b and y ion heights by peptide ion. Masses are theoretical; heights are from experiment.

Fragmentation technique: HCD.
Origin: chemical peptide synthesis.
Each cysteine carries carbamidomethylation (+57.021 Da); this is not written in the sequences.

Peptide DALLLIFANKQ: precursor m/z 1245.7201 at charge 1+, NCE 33
147.076 ... 50 [y1]
187.071 ... 50 [b2]
275.171 ... 120 [y2]
300.155 ... 580 [b3]
389.214 ... 130 [y3]
413.239 ... 1000 [b4]
460.251 ... 140 [y4]
526.324 ... 870 [b5]
607.320 ... 290 [y5]
639.408 ... 280 [b6]
720.404 ... 110 [y6]
786.476 ... 80 [b7]
833.488 ... 50 [y7]
857.513 ... 50 [b8]
946.572 ... 20 [y8]
1099.651 ... 10 [b10]

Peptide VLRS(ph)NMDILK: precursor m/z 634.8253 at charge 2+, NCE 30
147.113 ... 780 [y1]
213.160 ... 120 [b2]
260.197 ... 610 [y2]
369.261 ... 90 [b3]
373.281 ... 290 [y3]
448.688 ... 340 [b7²⁺]
488.308 ... 150 [y4]
505.230 ... 90 [b8²⁺]
528.749 ... 80 [y8²⁺]
781.343 ... 120 [b6]
896.370 ... 1000 [b7]
1009.454 ... 810 [b8]
1122.538 ... 540 [b9]

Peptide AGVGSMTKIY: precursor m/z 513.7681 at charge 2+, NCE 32
129.066 ... 170 [b2]
182.081 ... 910 [y1]
228.134 ... 210 [b3]
285.156 ... 140 [b4]
295.165 ... 200 [y2]
372.188 ... 50 [b5]
423.260 ... 290 [y3]
503.228 ... 40 [b6]
524.308 ... 300 [y4]
655.348 ... 190 [y5]
732.371 ... 260 [b8]
742.380 ... 260 [y6]
799.402 ... 1000 [y7]
845.455 ... 320 [b9]
898.470 ... 60 [y8]
955.492 ... 110 [y9]

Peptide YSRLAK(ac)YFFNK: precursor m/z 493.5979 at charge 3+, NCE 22
147.113 ... 50 [y1]
251.103 ... 40 [b2]
260.648 ... 10 [b4²⁺]
261.156 ... 90 [y2]
278.150 ... 90 [y4²⁺]
296.166 ... 50 [b5²⁺]
359.682 ... 140 [y5²⁺]
381.219 ... 760 [b6²⁺]
408.224 ... 280 [y3]
444.734 ... 140 [y6²⁺]
462.751 ... 240 [b7²⁺]
480.253 ... 20 [y7²⁺]
520.288 ... 20 [b4]
536.285 ... 90 [b8²⁺]
536.795 ... 40 [y8²⁺]
555.293 ... 610 [y4]
591.325 ... 200 [b5]
609.819 ... 20 [b9²⁺]
614.846 ... 310 [y9²⁺]
658.362 ... 1000 [y10²⁺]
666.840 ... 10 [b10²⁺]
718.356 ... 770 [y5]
761.430 ... 290 [b6]
888.461 ... 90 [y6]
924.494 ... 150 [b7]
1071.562 ... 20 [b8]

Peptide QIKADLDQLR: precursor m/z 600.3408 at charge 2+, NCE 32
175.119 ... 170 [y1]
242.150 ... 110 [b2]
288.203 ... 50 [y2]
370.245 ... 10 [b3]
416.262 ... 390 [y3]
441.282 ... 20 [b4]
479.769 ... 460 [y8²⁺]
531.289 ... 160 [y4]
536.311 ... 50 [y9²⁺]
556.309 ... 10 [b5]
644.373 ... 470 [y5]
759.400 ... 550 [y6]
784.420 ... 30 [b7]
830.437 ... 1000 [y7]
958.532 ... 900 [y8]
1071.616 ... 30 [y9]

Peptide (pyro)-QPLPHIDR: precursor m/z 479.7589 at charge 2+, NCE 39
175.119 ... 790 [y1]
209.092 ... 510 [b2]
270.648 ... 950 [y4²⁺]
290.146 ... 330 [y2]
319.174 ... 930 [y5²⁺]
322.176 ... 20 [b3]
335.190 ... 30 [b6²⁺]
375.716 ... 10 [y6²⁺]
403.230 ... 820 [y3]
419.229 ... 10 [b4]
540.289 ... 780 [y4]
556.288 ... 110 [b5]
637.342 ... 1000 [y5]
669.372 ... 10 [b6]
750.426 ... 130 [y6]
784.399 ... 20 [b7]

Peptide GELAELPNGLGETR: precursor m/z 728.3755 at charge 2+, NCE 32
175.119 ... 30 [y1]
187.071 ... 100 [b2]
276.167 ... 60 [y2]
300.155 ... 190 [b3]
371.193 ... 70 [b4]
422.220 ... 60 [y8²⁺]
462.231 ... 50 [y4]
478.762 ... 10 [y9²⁺]
500.235 ... 60 [b5]
575.315 ... 10 [y5]
613.319 ... 30 [b6]
632.336 ... 30 [y6]
746.379 ... 40 [y7]
843.432 ... 1000 [y8]
956.516 ... 210 [y9]
1085.559 ... 180 [y10]
1156.596 ... 120 [y11]
1269.680 ... 10 [y12]

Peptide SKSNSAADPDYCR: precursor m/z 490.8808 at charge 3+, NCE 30
175.119 ... 40 [y1]
216.134 ... 60 [b2]
249.610 ... 10 [y3²⁺]
252.624 ... 20 [b5²⁺]
288.143 ... 40 [b6²⁺]
303.166 ... 10 [b3]
323.661 ... 20 [b7²⁺]
335.150 ... 70 [y2]
355.650 ... 1000 [y5²⁺]
381.175 ... 20 [b8²⁺]
413.163 ... 90 [y6²⁺]
417.209 ... 30 [b4]
487.215 ... 30 [b10²⁺]
498.213 ... 420 [y3]
504.241 ... 130 [b5]
575.278 ... 160 [b6]
613.240 ... 450 [y4]
646.315 ... 110 [b7]
710.293 ... 940 [y5]
761.342 ... 250 [b8]
825.320 ... 100 [y6]
896.357 ... 70 [y7]
973.422 ... 10 [b10]

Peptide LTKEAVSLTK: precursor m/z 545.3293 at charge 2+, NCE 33
147.113 ... 260 [y1]
215.139 ... 180 [b2]
248.160 ... 340 [y2]
343.234 ... 40 [b3]
361.245 ... 80 [y3]
438.263 ... 640 [y8²⁺]
448.277 ... 300 [y4]
472.277 ... 160 [b4]
488.787 ... 410 [y9²⁺]
543.314 ... 50 [b5]
547.345 ... 170 [y5]
618.382 ... 480 [y6]
642.382 ... 50 [b6]
729.414 ... 300 [b7]
747.425 ... 1000 [y7]
842.498 ... 40 [b8]
875.520 ... 570 [y8]
943.546 ... 10 [b9]
976.567 ... 200 [y9]

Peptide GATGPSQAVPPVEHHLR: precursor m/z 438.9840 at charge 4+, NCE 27
129.066 ... 30 [b2]
175.119 ... 20 [y1]
287.135 ... 10 [b4]
328.851 ... 80 [y8³⁺]
384.188 ... 10 [b5]
395.720 ... 10 [y6²⁺]
425.262 ... 20 [y3]
444.246 ... 230 [y7²⁺]
471.220 ... 10 [b6]
489.600 ... 30 [y13³⁺]
492.772 ... 1000 [y8²⁺]
542.307 ... 20 [y9²⁺]
562.321 ... 30 [y4]
599.278 ... 20 [b7]
670.315 ... 50 [b8]
691.363 ... 40 [y5]
790.432 ... 20 [y6]
887.485 ... 70 [y7]
984.537 ... 20 [y8]

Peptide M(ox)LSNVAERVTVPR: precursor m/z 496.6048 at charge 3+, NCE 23
261.127 ... 140 [b2]
348.159 ... 20 [b3]
364.232 ... 20 [y6²⁺]
371.240 ... 10 [y3]
428.754 ... 50 [y7²⁺]
459.229 ... 10 [b8²⁺]
464.272 ... 210 [y8²⁺]
472.288 ... 30 [y4]
513.806 ... 60 [y9²⁺]
561.270 ... 10 [b5]
570.828 ... 150 [y10²⁺]
614.344 ... 1000 [y11²⁺]
670.886 ... 150 [y12²⁺]

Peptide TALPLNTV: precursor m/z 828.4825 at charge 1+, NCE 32
173.092 ... 80 [b2]
286.176 ... 120 [b3]
333.177 ... 80 [y3]
383.229 ... 340 [b4]
543.314 ... 500 [y5]
610.356 ... 1000 [b6]
656.398 ... 60 [y6]
711.404 ... 240 [b7]

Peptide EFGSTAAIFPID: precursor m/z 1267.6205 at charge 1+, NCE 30
247.129 ... 90 [y2]
277.118 ... 230 [b2]
344.182 ... 1000 [y3]
491.250 ... 890 [y4]
593.257 ... 260 [b6]
664.294 ... 730 [b7]
777.378 ... 350 [b8]
924.446 ... 100 [b9]

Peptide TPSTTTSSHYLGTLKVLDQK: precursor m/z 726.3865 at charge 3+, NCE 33
147.113 ... 468 [y1]
199.108 ... 755 [b2]
275.171 ... 958 [y2]
390.198 ... 277 [y3]
450.707 ... 564 [b9²⁺]
503.282 ... 255 [y4]
532.238 ... 330 [b10²⁺]
602.351 ... 340 [y5]
639.377 ... 96 [y11²⁺]
730.446 ... 234 [y6]
845.462 ... 745 [y15²⁺]
895.986 ... 415 [y16²⁺]
900.406 ... 319 [b9]
946.510 ... 542 [y17²⁺]
951.994 ... 117 [b18²⁺]
990.026 ... 1000 [y18²⁺]
1001.599 ... 681 [y9]
1114.683 ... 383 [y10]
1277.746 ... 245 [y11]